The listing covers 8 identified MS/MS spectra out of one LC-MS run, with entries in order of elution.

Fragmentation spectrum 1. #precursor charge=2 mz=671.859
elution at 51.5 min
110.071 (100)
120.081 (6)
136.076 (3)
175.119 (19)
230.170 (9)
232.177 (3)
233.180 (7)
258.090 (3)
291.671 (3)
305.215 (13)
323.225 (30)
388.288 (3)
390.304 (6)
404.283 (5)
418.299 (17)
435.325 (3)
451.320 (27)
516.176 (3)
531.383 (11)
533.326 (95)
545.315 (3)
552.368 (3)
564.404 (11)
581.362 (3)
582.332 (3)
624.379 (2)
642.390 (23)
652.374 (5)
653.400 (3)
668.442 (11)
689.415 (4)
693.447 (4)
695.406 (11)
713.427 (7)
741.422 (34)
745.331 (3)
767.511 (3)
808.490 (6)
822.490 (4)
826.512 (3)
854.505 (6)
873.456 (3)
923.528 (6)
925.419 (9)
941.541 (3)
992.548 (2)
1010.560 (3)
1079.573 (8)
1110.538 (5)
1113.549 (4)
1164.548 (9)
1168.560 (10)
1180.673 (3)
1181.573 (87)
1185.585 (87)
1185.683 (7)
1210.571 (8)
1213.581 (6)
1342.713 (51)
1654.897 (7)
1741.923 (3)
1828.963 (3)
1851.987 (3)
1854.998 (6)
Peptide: (tmtpro)-IYNLC(cam)AER
Est. probability: 0.90
Competing matches: none in contention
Chemical formula: C52[13C]7H96N14[15N]2O17S
Share of listed intensity explained: 17%
Order taken from the database: C5-E7
Fragment matches:
136.076	Y immonium
175.119	y1
305.215	tag ion
390.304	a1
418.299	b1
581.362	b2
695.406	b3
745.331	y6-NH3
808.490	b4
925.419	y7
1342.713	p

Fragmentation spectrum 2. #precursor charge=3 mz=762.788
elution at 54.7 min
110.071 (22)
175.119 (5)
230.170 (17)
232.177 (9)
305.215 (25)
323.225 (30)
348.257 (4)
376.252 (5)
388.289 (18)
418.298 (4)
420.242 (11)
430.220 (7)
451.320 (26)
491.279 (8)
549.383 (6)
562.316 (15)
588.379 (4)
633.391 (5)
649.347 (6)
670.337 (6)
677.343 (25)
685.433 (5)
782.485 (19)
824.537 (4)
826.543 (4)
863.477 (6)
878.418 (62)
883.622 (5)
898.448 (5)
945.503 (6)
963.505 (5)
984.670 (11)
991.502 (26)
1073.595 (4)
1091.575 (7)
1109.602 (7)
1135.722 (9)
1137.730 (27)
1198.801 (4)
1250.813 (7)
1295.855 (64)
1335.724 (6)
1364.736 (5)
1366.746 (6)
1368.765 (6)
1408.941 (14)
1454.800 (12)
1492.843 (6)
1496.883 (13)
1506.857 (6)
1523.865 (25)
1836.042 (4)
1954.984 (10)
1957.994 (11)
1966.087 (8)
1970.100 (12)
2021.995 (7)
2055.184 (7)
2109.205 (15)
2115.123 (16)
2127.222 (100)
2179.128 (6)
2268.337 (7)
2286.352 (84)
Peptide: (tmtpro)-DAASNDIPTLTK(tmtpro)K(tmtpro)
Est. probability: 0.99
Competing matches: none in contention
Chemical formula: C82[13C]21H175N19[15N]6O31
Share of listed intensity explained: 41%
Order taken from the database: N5-D6
Fragment matches:
305.215	tag ion
420.242	b1
451.320	y1
491.279	b2
549.383	y4 2+
562.316	b3
649.347	b4
878.418	b6
883.622	y2
963.505	a7
984.670	y3
991.502	b7
1198.801	y5
1295.855	y6
1408.941	y7
1836.042	b12
2286.352	p

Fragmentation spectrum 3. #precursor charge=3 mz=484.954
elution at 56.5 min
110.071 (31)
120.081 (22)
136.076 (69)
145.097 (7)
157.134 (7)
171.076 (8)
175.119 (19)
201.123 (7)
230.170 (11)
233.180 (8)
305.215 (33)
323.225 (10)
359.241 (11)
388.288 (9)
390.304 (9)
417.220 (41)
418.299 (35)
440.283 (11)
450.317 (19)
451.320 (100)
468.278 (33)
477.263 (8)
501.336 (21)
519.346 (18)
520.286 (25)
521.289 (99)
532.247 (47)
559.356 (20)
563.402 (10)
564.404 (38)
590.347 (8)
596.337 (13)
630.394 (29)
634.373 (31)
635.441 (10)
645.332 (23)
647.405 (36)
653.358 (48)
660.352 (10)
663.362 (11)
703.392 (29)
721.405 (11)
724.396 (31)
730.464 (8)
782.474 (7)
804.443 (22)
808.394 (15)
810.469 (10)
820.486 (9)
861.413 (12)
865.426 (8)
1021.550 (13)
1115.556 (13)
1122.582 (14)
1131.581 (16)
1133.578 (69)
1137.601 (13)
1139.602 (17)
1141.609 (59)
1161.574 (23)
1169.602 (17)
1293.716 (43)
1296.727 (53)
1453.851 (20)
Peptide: (tmtpro)-YQGAVATVIAR
Est. probability: 0.99
Competing matches: none in contention
Chemical formula: C59[13C]7H110N16[15N]2O18
Share of listed intensity explained: 21%
Order taken from the database: T7-V8, I9-A10
Fragment matches:
136.076	Y immonium
175.119	y1
305.215	tag ion
359.241	y3
440.283	a1
468.278	b1
559.356	y5
596.337	b2
630.394	y6
653.358	b3
724.396	b4

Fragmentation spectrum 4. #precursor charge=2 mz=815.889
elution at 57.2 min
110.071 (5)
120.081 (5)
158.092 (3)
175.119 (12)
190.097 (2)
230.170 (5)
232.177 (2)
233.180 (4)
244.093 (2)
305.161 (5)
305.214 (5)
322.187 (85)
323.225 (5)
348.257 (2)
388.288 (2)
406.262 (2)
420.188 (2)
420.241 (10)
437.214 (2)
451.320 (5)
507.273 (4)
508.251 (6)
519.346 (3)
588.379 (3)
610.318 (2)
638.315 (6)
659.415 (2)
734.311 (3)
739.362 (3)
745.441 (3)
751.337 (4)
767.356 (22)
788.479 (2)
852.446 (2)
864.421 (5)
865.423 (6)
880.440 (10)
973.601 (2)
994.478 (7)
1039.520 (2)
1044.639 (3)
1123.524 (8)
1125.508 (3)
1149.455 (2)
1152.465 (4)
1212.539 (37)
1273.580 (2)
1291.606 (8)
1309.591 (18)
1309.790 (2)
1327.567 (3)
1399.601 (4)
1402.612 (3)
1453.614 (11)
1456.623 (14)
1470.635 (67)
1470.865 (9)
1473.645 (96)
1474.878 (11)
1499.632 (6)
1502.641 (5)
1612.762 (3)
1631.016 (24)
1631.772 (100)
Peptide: (tmtpro)-DSMEINEADFR
Est. probability: 0.99
Competing matches: none in contention
Chemical formula: C62[13C]7H108N16[15N]2O25S
Share of listed intensity explained: 32%
Order taken from the database: none
Fragment matches:
120.081	F immonium
158.092	y1-NH3
175.119	y1
305.161	y2-NH3
305.214	tag ion
322.187	y2
420.188	y3-NH3
420.241	b1
437.214	y3
507.273	b2
508.251	y4
610.318	a3
638.315	b3
734.311	y6-NH3
739.362	a4
751.337	y6
767.356	b4
852.446	a5
864.421	y7
880.440	b5
994.478	b6
1123.524	b7
1309.591	b9

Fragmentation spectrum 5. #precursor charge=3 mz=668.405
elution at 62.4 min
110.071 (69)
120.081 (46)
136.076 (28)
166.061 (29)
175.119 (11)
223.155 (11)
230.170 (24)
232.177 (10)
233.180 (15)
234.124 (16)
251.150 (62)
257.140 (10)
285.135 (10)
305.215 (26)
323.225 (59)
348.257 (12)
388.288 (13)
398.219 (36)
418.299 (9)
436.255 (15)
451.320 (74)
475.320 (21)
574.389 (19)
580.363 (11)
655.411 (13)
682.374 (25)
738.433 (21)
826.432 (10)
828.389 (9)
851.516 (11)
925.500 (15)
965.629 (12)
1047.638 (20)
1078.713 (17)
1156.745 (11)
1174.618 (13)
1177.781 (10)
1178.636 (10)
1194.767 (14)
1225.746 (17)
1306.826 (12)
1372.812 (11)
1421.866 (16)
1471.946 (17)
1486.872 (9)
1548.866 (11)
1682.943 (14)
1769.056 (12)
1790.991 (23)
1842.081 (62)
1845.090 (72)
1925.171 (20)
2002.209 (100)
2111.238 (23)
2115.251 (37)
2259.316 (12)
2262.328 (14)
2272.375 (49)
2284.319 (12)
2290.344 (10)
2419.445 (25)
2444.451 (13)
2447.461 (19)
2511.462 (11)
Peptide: (tmtpro)-DK(tmtpro)LIVEMDK(tmtpro)
Est. probability: 0.90
Competing matches: none in contention
Chemical formula: C71[13C]21H158N14[15N]6O25S
Share of listed intensity explained: 12%
Order taken from the database: D1-L3, M7-D8
Fragment matches:
305.215	tag ion
451.320	y1
826.432	y4
925.500	y5
965.629	b3
1078.713	b4
1177.781	b5
1306.826	b6

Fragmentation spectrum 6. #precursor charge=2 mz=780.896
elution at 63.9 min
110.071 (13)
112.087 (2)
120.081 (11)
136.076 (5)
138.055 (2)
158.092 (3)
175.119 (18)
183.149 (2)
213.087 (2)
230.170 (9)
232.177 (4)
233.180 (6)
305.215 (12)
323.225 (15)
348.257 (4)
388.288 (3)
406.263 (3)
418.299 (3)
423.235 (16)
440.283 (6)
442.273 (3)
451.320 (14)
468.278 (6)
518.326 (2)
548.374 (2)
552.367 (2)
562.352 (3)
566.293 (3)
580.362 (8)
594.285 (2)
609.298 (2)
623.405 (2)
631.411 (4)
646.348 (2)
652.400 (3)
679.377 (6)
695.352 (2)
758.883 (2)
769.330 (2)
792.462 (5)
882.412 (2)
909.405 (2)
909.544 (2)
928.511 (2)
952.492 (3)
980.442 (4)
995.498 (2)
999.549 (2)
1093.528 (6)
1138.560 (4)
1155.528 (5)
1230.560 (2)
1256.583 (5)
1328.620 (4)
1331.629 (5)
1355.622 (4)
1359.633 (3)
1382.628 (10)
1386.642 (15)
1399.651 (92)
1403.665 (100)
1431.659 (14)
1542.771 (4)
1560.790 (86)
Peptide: (tmtpro)-TC(cam)LIC(cam)ADTFR
Est. probability: 0.90
Competing matches: none in contention
Chemical formula: C60[13C]7H110N16[15N]2O20S2
Share of listed intensity explained: 31%
Order taken from the database: A6-D7, T8-F9
Fragment matches:
112.087	R-NH3 immonium
120.081	F immonium
158.092	y1-NH3
175.119	y1
305.215	tag ion
406.263	b1
423.235	y3
566.293	b2
609.298	y5
679.377	b3
769.330	y6
792.462	b4
882.412	y7
952.492	b5
995.498	y8
1138.560	b7
1155.528	y9
1560.790	p

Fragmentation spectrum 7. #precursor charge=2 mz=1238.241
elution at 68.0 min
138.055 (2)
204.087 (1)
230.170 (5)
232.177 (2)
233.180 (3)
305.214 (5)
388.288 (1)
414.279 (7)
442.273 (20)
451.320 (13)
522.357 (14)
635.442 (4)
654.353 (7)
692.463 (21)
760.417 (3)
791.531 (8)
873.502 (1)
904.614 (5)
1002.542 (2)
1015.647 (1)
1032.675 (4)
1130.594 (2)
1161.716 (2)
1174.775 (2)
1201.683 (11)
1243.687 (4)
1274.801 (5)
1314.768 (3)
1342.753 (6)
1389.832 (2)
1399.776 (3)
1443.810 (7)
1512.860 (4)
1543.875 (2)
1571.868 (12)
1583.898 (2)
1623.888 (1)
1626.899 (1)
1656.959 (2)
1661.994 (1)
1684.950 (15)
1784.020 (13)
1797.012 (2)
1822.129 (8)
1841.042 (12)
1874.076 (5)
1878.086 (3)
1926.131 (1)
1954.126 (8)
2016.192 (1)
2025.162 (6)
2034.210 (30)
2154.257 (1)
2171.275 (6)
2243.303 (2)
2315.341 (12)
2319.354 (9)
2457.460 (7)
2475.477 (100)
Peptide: (tmtpro)-HPDK(tmtpro)DLEQLVGIAK(tmtpro)
Est. probability: 0.99
Competing matches: none in contention
Chemical formula: C93[13C]21H190N22[15N]6O31
Share of listed intensity explained: 80%
Order taken from the database: P2-D3
Fragment matches:
305.214	tag ion
414.279	a1
442.273	b1
451.320	y1
522.357	y2
635.442	y3
654.353	b3
692.463	y4
760.417	internal PDK(tmtpro)D
791.531	y5
873.502	internal PDK(tmtpro)DL
904.614	y6
1002.542	internal PDK(tmtpro)DLE
1015.647	y7-NH3
1032.675	y7
1161.716	y8
1201.683	b5
1274.801	y9
1314.768	b6
1389.832	y10
1443.810	b7
1543.875	a8
1571.868	b8
1656.959	a9
1684.950	b9
1784.020	b10
1822.129	y11
1841.042	b11
1926.131	a12
1954.126	b12
2016.192	y13-H2O
2025.162	b13
2034.210	y13
2475.477	p

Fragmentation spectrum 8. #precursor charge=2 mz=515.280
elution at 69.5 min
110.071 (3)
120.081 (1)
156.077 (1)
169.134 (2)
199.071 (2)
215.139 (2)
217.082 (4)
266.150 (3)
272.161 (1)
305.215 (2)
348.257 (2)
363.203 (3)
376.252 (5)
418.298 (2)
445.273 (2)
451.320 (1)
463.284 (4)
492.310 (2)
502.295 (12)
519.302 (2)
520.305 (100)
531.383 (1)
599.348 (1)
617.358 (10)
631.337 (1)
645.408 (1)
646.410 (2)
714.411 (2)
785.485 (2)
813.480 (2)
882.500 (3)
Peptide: (ac)-SSFGTGK(tmtpro)
Est. probability: 0.90
Competing matches: none in contention
Chemical formula: C39[13C]7H73N9[15N]2O15
Share of listed intensity explained: 8%
Order taken from the database: S1-S2, F3-G6
Fragment matches:
120.081	F immonium
199.071	b2-H2O
217.082	b2
305.215	tag ion
451.320	y1
813.480	y5
882.500	y6-H2O

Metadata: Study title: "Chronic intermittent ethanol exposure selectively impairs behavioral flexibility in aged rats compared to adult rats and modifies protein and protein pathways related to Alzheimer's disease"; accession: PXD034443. The sample originates from Rattus norvegicus. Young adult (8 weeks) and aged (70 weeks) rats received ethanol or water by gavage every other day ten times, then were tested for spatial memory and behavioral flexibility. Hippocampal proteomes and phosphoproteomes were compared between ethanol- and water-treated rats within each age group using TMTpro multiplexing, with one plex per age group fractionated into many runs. Protein cleavage by trypsin. The peptides were measured on Q Exactive HF.